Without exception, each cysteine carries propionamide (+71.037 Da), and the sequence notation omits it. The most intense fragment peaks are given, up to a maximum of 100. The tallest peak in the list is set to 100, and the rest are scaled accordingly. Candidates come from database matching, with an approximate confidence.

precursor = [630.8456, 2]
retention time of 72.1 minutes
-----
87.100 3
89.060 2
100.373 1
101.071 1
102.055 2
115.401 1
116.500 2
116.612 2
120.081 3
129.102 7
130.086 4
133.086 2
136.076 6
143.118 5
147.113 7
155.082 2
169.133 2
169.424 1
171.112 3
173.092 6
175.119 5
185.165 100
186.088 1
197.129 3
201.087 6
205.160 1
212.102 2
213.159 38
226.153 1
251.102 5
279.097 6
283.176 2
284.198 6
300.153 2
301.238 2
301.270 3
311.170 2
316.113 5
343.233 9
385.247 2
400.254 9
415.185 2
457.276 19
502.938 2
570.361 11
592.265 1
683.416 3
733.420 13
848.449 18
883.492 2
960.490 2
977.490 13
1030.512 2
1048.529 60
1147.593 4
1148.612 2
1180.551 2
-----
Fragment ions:
  185.17 a2
  1048.53 y10
  213.16 b2
  457.28 y5
  848.45 y8
  977.49 y9
  733.42 y7
  570.36 y6
  400.25 y4
  343.23 y3
  129.10 y1-18
  147.11 y1
  201.09 internal-AE
  284.20 b3
  173.09 internal-AE-28
  279.10 internal-DY
  136.08 Y immonium
  143.12 internal-VA-28
  316.11 internal-AED
  251.10 internal-DY-28
  130.09 y1-17
  1147.59 y11
  171.11 internal-VA
  197.13 internal-PV
  169.13 internal-PV-28
  102.06 E immonium
  155.08 internal-GP
  1030.51 y10-18
  311.17 internal-GGPV
  300.15 internal-VAE
  212.10 internal-GGP
  415.19 internal-VAED
Best hit: LVAEDYLGGPVK (0.99)
Modified residues: none; Formula: C58H93N13O18; Calculated monoisotopic mass: 1259.6762 Da; Cleavages seen: 10 of 11; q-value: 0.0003; Protein match: Heat shock protein 70 (PANT1444_LOCUS8550, A0A7S0EHN2); Protein positions: 202-213; Observed mass: 1259.677 Da

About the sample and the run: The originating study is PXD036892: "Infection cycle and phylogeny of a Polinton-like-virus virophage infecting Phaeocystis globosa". The study isolates and characterises a virophage (PgVV-14T) that co-infects the alga Phaeocystis globosa together with the giant virus PgV-14T. Proteomics was done on purified viral particles, a virophage-only lysate, and infected versus control cells at early, middle and late infection (4, 6 and 8 h). Sample details: method: Q Exactive HF. The digestion used trypsin. Fragmentation = HCD.